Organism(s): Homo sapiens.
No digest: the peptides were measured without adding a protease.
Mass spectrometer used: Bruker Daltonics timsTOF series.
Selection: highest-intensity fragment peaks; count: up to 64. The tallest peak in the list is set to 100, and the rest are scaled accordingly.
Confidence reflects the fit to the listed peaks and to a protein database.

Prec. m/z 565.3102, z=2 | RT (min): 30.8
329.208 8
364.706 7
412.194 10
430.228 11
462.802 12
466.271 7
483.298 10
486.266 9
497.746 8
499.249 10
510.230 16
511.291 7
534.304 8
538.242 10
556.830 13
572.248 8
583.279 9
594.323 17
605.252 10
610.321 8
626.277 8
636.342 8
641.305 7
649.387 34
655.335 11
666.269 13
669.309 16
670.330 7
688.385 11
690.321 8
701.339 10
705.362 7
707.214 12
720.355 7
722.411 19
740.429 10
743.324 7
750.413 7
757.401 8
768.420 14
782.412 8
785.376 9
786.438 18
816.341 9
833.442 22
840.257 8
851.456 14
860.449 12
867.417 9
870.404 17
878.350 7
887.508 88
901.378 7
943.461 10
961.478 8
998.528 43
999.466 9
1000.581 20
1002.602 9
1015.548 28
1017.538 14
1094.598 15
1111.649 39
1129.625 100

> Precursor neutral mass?
Subtract 1.00728 from the m/z and multiply the result by 2: 1128.606 Da.

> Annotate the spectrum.
y5 649.387
y6 786.438
y7 887.508
b5 594.323
b6 722.411
b7 851.456
b8 998.528
y6-H2O 768.420
b7-H2O 833.442
p 1129.625

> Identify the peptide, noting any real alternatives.
IETHLKEFL
Conf.: 99%
Competing matches: nothing close

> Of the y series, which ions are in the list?
y5, y6 and y7.

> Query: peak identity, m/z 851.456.
m/z 851.456 represents b7, namely the first 7 residues (IETHLKE), charge 1+.

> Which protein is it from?
Nck-associated protein 1-like (NCKAP1L, P55160), residues 1052 to 1060.